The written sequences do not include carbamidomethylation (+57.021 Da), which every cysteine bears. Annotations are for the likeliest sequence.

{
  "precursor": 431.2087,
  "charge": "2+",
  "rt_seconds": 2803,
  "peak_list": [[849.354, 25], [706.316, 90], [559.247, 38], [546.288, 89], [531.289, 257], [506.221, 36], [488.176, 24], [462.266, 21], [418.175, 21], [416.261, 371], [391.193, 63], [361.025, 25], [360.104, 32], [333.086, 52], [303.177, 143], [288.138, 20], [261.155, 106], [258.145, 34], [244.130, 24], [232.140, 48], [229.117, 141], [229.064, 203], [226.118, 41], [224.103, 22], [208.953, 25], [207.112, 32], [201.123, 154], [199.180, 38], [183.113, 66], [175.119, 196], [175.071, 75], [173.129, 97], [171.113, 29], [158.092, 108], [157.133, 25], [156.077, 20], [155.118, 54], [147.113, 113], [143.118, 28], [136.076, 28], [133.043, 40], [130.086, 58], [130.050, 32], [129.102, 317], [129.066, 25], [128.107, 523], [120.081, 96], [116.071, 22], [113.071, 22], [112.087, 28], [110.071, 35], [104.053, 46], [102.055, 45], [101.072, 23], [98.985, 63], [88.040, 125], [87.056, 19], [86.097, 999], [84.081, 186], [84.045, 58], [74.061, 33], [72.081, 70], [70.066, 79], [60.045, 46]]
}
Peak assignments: y1 +K = 147.11, y2 +N = 261.16, y5 +DGI = 546.29, y6 +C = 706.32, b4 = 488.18, y1-H2O = 129.10, y1-NH3 = 130.09, y2-NH3 = 244.13, a1 = 128.11, a2 = 288.14, int CDG = 333.09, imm(K-NH3) = 84.08, imm(L/I) = 86.10, imm(N) = 87.06, imm(D) = 88.04, imm(C(cam)) = 133.04
Sequence: (ac)-LCDGINK
Assignment confidence: 75%
Observed mass: 860.403 Da

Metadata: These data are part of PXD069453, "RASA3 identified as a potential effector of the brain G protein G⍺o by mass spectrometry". Derived from Mus musculus. Recorded for this sample: material: whole brain lysate immunoprecipitate; treatment: anti-Gαo IP, GTPγS; dose: 100 µM nucleotide; extract: gel plug in-gel tryptic digest. Digestion protease: trypsin. Acquisition was done on Q Exactive Plus.